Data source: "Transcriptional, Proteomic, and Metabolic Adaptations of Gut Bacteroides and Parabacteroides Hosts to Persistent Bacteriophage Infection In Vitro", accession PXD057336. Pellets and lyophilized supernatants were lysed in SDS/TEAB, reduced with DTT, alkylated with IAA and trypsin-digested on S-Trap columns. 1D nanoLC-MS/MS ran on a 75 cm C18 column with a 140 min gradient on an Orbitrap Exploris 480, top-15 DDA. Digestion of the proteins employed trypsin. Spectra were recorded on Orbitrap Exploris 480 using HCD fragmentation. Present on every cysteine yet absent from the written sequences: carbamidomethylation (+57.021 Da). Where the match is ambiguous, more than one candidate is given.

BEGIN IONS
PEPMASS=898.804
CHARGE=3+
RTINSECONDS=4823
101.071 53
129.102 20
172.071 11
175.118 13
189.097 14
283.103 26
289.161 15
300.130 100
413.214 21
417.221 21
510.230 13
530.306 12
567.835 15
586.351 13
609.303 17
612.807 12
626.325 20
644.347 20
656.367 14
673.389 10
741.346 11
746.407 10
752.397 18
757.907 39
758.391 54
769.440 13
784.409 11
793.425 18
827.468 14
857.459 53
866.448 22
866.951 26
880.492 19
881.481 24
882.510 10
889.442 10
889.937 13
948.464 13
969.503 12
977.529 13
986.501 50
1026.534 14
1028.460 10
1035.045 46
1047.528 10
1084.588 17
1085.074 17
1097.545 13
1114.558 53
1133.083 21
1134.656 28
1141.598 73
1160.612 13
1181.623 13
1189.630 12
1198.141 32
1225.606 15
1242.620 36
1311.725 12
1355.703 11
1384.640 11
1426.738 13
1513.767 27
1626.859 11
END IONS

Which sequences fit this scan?
NGQINVDAQKISALQQEVNNLQNR - near certain

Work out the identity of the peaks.
* 300.130 = b3
* 1141.598 = y20^2
* 758.391 = y6
* 101.071 = Imm-Q
* 1114.558 = y9
* 857.459 = y7
* 986.501 = y8
* 1035.045 = y18^2
* 1242.620 = y10
* 1198.141 = y21^2
* 1513.767 = y13
* 283.103 = b3-NH3
* 413.214 = b4
* 1133.083 = y20-NH3^2
* 417.221 = y3
* 644.347 = y5
* 626.325 = b6
* 609.303 = b6-NH3
* 1225.606 = y10-NH3
* 289.161 = y2
* 1026.534 = y18-NH3^2
* 1097.545 = y9-NH3
* 1426.738 = y12
* 1181.623 = b11
* 175.118 = y1
* 977.529 = y17^2
* 510.230 = b5-NH3
* 1189.630 = y21-NH3^2
* 612.807 = y10-H2O^2
* 530.306 = y4
* 741.346 = b7
* 1355.703 = y11
* 172.071 = b2
* 1626.859 = y14

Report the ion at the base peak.
m/z 300.130 = b3; the first 3 residues (NGQ), charge 1+.